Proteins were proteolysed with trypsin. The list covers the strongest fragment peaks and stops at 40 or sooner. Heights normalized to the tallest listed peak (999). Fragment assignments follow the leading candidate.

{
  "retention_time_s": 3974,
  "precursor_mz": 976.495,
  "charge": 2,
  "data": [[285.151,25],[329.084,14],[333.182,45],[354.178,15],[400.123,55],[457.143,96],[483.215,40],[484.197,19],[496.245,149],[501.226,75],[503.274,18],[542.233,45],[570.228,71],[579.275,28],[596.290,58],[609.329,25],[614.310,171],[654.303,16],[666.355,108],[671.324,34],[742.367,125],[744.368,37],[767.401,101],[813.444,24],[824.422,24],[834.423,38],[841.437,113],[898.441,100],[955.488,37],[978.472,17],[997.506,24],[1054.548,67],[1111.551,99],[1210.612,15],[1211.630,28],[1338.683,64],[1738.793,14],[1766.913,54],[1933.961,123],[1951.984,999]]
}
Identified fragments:
333.18,y(3) +TGR
496.25,y(4) +Y
609.33,y(5) +I
666.36,y(6) +G
767.40,y(7) +T
898.44,y(8) +M
997.51,y(9) +V
1111.55,y(10) +N
1210.61,y(11) +V
1338.68,y(13) +GA
834.42,y(16)++ +SEL
1766.91,y(17) +V
285.15,b(3) +GQV
501.23,b(5) +SE
614.31,b(6) +L
671.32,b(7) +G
742.37,b(8) +A
841.44,b(9) +V
955.49,b(10) +N
1054.55,b(11) +V
354.18,b(4)-H2O
483.22,b(5)-H2O
484.20,b(5)-NH3
596.29,b(6)-H2O
654.30,b(7)-NH3
824.42,b(9)-NH3
813.44,a(9)
1951.98,precursor
Interpretation: GQVSELGAVNVMTGIYTGR
Confidence: 99%
Modified residues: none
Molecular formula: C83H138N24O28S
Explained intensity: 83%